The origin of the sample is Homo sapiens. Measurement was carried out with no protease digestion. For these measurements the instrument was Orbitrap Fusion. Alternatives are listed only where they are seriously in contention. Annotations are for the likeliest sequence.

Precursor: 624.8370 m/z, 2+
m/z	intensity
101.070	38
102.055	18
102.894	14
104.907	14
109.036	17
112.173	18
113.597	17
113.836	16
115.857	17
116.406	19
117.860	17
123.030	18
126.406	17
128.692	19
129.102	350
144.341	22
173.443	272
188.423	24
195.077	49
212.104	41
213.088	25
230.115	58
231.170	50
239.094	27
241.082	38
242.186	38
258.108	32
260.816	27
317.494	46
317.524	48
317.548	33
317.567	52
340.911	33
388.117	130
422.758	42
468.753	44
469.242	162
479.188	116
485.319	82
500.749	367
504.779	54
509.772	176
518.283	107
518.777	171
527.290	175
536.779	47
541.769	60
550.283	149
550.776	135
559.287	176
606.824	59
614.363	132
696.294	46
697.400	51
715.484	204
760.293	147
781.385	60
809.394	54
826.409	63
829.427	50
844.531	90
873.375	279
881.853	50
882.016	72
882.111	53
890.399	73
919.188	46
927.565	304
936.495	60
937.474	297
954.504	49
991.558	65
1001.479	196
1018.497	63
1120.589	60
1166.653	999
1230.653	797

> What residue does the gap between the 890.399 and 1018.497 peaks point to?
Here the gap is 128.098, a match for lysine (K) with its residue mass of 128.095.

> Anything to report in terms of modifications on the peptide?
Yes, it has oxidation on M3.

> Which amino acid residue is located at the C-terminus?
Leucine or isoleucine, written L/I.

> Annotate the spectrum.
y2 +VL at 231.170; y6 at 715.484; y7 +E at 844.531; y7++ at 422.758; y8 +M[Oxidation] at 991.558; y9 +E at 1120.589; b2 +QE at 258.108; b7 at 890.399; b8 +K at 1018.497; b9++ +V at 559.287; y8-CH4SO at 927.565; b2-NH3 at 241.082; b3-NH3 at 388.117; b6-NH3 at 760.293; b7-CH4SO at 826.409; b7-NH3 at 873.375; b8-CH4SO at 954.504; b8-NH3 at 1001.479; b8-H2O++ at 500.749; b9-H2O++ at 550.283; b9-NH3++ at 550.776; a1 at 101.070; a2 at 230.115; SRLK internal at 485.319; Imm-E at 102.055

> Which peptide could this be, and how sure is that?
QEM[Oxidation]ESRLKVL
Estimated probability: 0.99

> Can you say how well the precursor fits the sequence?
The mass error is +4.1 ppm, as the calculated m/z is 624.8345.

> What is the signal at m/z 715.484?
Peak at m/z 715.484, assigned y6: the last 6 residues (SRLKVL), charge 1+.

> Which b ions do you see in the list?
b2, b7, b8 and b9.

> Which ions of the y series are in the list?
y2, y6, y7, y8 and y9.